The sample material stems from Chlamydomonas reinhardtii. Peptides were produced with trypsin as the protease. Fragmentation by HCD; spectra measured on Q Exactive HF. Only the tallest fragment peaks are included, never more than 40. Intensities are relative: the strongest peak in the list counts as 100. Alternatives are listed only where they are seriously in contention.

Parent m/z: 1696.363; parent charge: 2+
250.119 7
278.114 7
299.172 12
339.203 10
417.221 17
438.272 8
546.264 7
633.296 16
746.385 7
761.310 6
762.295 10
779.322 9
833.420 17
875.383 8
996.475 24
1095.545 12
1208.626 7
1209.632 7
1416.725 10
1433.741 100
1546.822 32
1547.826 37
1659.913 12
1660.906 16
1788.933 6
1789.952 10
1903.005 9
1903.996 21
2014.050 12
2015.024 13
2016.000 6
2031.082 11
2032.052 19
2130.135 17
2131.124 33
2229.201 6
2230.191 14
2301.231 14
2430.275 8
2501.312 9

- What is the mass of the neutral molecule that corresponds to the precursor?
  Evaluating 2 × (m/z − 1.00728) gives 3390.711 Da.

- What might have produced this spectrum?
  LANYSDDLAEAVVQNEILPQLVYSLSEQNR (0.99)

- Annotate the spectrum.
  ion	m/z
y3	417.22
y4	546.26
y5	633.30
y6	746.39
y7	833.42
y8	996.48
y9	1095.55
y10	1208.63
y12	1433.74
y13	1546.82
y14	1659.91
y15	1788.93
y16	1903.01
y18	2130.14
y19	2229.20
b3	299.17
b7	779.32
y12-NH3	1416.73
y17-NH3	2014.05
b7-H2O	761.31
b7-NH3	762.30
b8-NH3	875.38
internal NY-CO	250.12
internal NY	278.11
internal LPQ	339.20
internal PQLV	438.27
y10 isotope	1209.63
y13 isotope	1547.83
y14 isotope	1660.91
y15 isotope	1789.95
y18 isotope	2131.12
y19 isotope	2230.19